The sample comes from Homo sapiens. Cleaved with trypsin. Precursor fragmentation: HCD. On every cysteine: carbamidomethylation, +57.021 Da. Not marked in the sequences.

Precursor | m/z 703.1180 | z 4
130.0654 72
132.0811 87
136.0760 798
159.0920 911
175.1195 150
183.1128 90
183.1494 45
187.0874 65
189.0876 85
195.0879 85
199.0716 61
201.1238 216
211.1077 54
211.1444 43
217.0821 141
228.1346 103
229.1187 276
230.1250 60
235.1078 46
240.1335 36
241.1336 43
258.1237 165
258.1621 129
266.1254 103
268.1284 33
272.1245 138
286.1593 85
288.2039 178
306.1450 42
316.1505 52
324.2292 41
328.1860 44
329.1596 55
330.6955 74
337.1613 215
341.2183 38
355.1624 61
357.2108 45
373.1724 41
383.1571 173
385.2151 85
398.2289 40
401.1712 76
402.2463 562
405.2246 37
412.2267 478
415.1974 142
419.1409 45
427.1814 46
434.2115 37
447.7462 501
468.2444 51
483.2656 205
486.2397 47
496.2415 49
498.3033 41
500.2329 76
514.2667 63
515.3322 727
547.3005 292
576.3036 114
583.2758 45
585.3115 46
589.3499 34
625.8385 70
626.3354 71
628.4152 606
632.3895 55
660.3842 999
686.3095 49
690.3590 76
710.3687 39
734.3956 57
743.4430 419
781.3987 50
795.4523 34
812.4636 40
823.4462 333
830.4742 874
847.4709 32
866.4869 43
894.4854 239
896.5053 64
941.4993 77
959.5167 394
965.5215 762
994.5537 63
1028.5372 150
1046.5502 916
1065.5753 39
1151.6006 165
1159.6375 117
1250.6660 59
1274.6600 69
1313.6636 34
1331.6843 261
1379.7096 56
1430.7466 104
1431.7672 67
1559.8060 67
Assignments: 175.12 y_1, 288.20 y_2, 402.25 y_3, 515.33 y_4, 628.42 y_5, 743.44 y_6, 830.47 y_7, 959.52 y_8, 1046.55 y_9, 1159.64 y_10, 1274.66 y_11, 1331.68 y_12, 1430.75 y_13, 1559.81 y_14, 195.09 b_2, 266.13 b_3, 337.16 b_4, 434.21 b_5, 547.30 b_6, 660.38 b_7, 330.70 b_7^2+, 823.45 b_8, 412.23 b_8^2+, 894.49 b_9, 447.75 b_9^2+, 965.52 b_10, 483.27 b_10^2+, 1151.60 b_11, 576.30 b_11^2+, 1250.67 b_12, 625.84 b_12^2+, 1379.71 b_13, 690.36 b_13^2+, 498.30 y_4-NH3, 812.46 y_7-H2O, 941.50 y_8-H2O, 1028.54 y_9-H2O, 1313.66 y_12-H2O, 632.39 a_7, 795.45 a_8, 866.49 a_9, 183.11 internal IS-H2O, 183.15 internal PI-CO, 189.09 internal SE-CO, 199.07 internal SE-H2O, 201.12 internal IS, 211.11 internal VE-H2O, 211.14 internal PI, 217.08 internal SE, 228.13 internal LN, 229.12 internal VE, 235.11 internal YA, 240.13 internal AAP, 258.12 internal AW, 272.12 internal VGD, 306.15 internal YAA, 316.15 internal DIS, 324.23 internal PIL, 328.19 internal VEV, 329.16 internal AAW, 341.22 internal LLN, 373.17 internal GDIS, 415.20 internal WVE, 419.14 internal SESD, 514.27 internal WVEV, 136.08 immonium Y, 159.09 immonium W, 626.34 b_12^2+ isotope
Shortlist: {"GHAAPILYAAWVEVGDISESDLLNLR": "99%"}
Modified residues: none | Molecular formula: C127H197N33O39 | Monoisotopic mass: 2808.4446 Da | Error: -0.6 ppm | Intensity explained: 88% | Cleavages seen: 24 of 25 | From protein: Transketolase-like protein 2 (TKTL2, Q9H0I9) | Protein positions: 77-102 | Taxon: Homo sapiens